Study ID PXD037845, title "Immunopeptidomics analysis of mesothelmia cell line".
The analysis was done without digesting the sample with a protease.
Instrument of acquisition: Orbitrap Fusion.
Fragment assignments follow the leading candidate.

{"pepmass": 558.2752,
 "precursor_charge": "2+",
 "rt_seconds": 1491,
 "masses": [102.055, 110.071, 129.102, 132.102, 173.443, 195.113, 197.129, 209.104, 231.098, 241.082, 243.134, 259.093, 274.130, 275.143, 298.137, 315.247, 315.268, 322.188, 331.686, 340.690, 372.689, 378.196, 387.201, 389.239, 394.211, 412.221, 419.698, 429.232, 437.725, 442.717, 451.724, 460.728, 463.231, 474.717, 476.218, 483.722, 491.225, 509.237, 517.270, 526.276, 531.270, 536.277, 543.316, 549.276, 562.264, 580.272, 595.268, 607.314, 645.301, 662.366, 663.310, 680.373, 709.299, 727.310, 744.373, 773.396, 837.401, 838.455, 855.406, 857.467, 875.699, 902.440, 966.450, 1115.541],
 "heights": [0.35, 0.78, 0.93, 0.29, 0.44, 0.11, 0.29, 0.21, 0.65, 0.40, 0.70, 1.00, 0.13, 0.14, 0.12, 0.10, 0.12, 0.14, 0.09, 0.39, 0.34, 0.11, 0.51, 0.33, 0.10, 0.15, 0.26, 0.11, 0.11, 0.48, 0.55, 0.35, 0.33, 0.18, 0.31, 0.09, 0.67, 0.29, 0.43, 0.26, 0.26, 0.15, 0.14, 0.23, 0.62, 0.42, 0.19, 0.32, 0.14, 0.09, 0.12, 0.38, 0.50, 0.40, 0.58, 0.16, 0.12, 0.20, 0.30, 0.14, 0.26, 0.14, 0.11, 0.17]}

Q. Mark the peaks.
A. 132.102 y1, 389.239 y3, 536.277 y4, 607.314 y5, 744.373 y6, 372.689 y6^2, 429.232 y7^2, 259.093 b2, 509.237 b4, 580.272 b5, 727.310 b6, 855.406 b7, 243.134 y2-18, 543.316 y5-64, 680.373 y6-64, 340.690 y6-64^2, 241.082 b2-18, 491.225 b4-18, 562.264 b5-18, 663.310 b6-64, 709.299 b6-18, 837.401 b7-18, 483.722 b8-18^2, 102.055 a1, 231.098 a2, 526.276 prec-64^2, 549.276 prec-18^2, 1115.541 prec, 209.104 internal HA, 322.188 internal IHA, 476.218 internal AM(+15.99)KE, 110.071 imm(H)

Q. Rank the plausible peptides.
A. EEIHAM(+15.99)KEL 0.99

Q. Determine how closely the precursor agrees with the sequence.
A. The error is +2.7 ppm relative to the theoretical m/z of 558.2737.

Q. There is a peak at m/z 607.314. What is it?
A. Peak at m/z 607.314, assigned y5: the last 5 residues (AMKEL), charge 1+.